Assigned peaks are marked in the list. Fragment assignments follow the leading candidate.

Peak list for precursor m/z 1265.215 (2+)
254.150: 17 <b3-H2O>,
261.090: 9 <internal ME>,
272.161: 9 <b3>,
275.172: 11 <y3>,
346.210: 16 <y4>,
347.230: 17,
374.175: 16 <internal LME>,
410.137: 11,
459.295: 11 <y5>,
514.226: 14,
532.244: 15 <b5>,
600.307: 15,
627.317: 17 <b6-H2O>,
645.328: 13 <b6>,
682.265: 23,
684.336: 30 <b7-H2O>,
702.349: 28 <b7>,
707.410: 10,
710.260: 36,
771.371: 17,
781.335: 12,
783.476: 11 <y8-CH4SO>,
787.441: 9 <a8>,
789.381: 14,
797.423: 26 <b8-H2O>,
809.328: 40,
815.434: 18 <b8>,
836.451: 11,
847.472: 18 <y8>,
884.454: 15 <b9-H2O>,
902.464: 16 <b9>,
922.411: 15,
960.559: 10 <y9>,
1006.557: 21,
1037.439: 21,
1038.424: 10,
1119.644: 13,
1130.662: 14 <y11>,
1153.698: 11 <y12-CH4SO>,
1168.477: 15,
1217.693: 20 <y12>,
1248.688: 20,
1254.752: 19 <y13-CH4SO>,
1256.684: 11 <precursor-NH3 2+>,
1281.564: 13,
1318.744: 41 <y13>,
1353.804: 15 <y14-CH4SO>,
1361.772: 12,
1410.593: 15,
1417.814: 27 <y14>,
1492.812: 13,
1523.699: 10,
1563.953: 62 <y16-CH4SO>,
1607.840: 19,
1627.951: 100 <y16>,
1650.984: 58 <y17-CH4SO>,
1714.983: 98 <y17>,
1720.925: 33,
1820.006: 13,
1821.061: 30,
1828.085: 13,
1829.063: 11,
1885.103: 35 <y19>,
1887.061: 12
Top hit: GTLMELGISPIVTSGLIM[Oxidation]QLLAGAK
Estimated probability: 99%
Theoretical neutral mass: 2528.3958 Da
Intensity explained: 61%
Cleavages seen: 15 of 24

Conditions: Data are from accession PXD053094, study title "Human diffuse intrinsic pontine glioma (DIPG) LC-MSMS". Species sampled: Homo sapiens. The sample: material: anti-Flag immunoprecipitate from whole-cell lysate; extract: Flag affinity pull-down, SDS-PAGE gel bands. Proteins were subjected to digestion with trypsin. Fragmentation by HCD; spectra measured on Q Exactive HF.